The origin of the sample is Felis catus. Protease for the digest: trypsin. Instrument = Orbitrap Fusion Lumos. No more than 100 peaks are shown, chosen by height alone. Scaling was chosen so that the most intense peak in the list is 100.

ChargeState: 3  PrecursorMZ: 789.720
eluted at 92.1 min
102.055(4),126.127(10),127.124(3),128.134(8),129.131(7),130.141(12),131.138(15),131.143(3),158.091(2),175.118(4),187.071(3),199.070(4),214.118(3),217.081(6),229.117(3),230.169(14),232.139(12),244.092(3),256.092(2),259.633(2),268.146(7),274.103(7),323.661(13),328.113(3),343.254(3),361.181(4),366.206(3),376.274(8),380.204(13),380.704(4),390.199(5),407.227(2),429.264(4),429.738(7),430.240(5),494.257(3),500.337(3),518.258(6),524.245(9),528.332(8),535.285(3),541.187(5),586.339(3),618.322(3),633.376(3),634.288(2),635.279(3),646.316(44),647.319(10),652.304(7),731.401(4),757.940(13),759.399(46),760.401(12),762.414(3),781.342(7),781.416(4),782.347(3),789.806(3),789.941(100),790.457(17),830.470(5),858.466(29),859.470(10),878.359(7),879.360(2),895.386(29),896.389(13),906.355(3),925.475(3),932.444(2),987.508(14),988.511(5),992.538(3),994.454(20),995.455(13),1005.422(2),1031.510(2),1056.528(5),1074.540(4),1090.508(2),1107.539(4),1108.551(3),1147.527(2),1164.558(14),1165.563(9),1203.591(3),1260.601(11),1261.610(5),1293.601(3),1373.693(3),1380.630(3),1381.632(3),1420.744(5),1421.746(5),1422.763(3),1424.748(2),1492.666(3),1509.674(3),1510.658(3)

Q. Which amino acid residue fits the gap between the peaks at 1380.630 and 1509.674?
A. Gap: 129.044 | Match: glutamate (E) | Residue mass: 129.043

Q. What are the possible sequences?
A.
#1 [TMT6plex]-C[Carbamidomethyl]QQLVESEGLVNEQYEGR (near certain)

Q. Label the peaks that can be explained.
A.
- 102.055: imm(E)
- 126.127: tag reporter
- 127.124: tag reporter
- 128.134: tag reporter
- 129.131: tag reporter
- 130.141: tag reporter
- 131.138: tag reporter
- 131.143: tag reporter
- 158.091: y1-NH3
- 175.118: y1
- 187.071: internal-EG
- 199.070: internal-ES-H2O
- 214.118: internal-VN
- 217.081: internal-ES
- 229.117: internal-VE
- 230.169: tag ion
- 232.139: y2
- 244.092: internal-NE
- 256.092: internal-SEG-H2O
- 274.103: internal-SEG
- 361.181: y3
- 390.199: b1
- 518.258: b2
- 524.245: y4
- 618.322: a3
- 634.288: y5-H2O
- 635.279: y5-NH3
- 646.316: b3
- 647.319: b3 iso1
- 652.304: y5
- 731.401: a4
- 759.399: b4
- 760.401: b4 iso1
- 781.342: y6
- 782.347: y6 iso1
- 830.470: a5
- 858.466: b5
- 859.470: b5 iso1
- 878.359: y7-NH3
- 879.360: y7-NH3 iso1
- 895.386: y7
- 896.389: y7 iso1
- 987.508: b6
- 988.511: b6 iso1
- 994.454: y8
- 995.455: y8 iso1
- 1056.528: b7-H2O
- 1074.540: b7
- 1090.508: y9-NH3
- 1107.539: y9
- 1108.551: y9 iso1
- 1147.527: y10-NH3
- 1164.558: y10
- 1165.563: y10 iso1
- 1203.591: b8
- 1260.601: b9
- 1261.610: b9 iso1
- 1293.601: y11
- 1373.693: b10
- 1380.630: y12
- 1381.632: y12 iso1
- 1509.674: y13

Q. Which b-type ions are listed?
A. b1, b2, b3, b4, b5, b6, b7, b8, b9 and b10.

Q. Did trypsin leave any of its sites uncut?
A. Missed cleavages: none.

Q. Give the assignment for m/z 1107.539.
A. Peak m/z 1107.539 -> y9: the last 9 residues (LVNEQYEGR), charge 1+.